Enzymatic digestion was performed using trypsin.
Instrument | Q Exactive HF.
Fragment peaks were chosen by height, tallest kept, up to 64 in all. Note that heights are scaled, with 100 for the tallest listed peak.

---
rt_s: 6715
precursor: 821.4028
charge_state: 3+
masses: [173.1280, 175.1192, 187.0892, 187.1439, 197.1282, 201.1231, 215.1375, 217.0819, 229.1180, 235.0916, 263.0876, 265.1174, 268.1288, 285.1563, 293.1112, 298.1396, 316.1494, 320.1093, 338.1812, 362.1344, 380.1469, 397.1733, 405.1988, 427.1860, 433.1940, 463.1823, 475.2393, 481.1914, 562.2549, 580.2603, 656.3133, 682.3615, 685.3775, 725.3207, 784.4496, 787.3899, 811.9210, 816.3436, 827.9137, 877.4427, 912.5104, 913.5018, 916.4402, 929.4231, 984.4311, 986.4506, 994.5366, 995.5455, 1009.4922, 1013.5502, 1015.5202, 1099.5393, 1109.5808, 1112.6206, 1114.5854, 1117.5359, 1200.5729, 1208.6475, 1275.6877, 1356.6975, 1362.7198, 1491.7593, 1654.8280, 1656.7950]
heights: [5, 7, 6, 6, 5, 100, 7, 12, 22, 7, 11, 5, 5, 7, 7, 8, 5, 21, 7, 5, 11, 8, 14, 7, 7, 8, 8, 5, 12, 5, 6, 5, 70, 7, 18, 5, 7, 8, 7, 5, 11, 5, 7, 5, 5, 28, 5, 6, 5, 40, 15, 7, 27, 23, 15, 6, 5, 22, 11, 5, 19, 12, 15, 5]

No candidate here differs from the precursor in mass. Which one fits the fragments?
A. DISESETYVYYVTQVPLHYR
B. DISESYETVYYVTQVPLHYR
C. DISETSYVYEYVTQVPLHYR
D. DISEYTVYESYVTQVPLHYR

DISEYTVYESYVTQVPLHYR (D). A count of matched b and y ions gives 13 for A, 13 for B, 13 for C and 18 for D.

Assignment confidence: 99%
Labelled peaks: y1 (175.1192), VP internal (197.1282), a2 (201.1231), SE internal (217.0819), b2 (229.1180), YT internal (265.1174), EY internal (293.1112), b3-H2O (298.1396), b3 (316.1494), y2 (338.1812), SEY-H2O internal (362.1344), SEY internal (380.1469), b4-H2O (427.1860), y3 (475.2393), SEYT internal (481.1914), y5 (685.3775), y6 (784.4496), y13++ (827.9137), y14++ (877.4427), y7 (912.5104), y8-H2O (995.5455), y16++ (1009.4922), y8 (1013.5502), y9 (1112.6206), y18++ (1117.5359), y10 (1275.6877), y11 (1362.7198), y12 (1491.7593), y13 (1654.8280)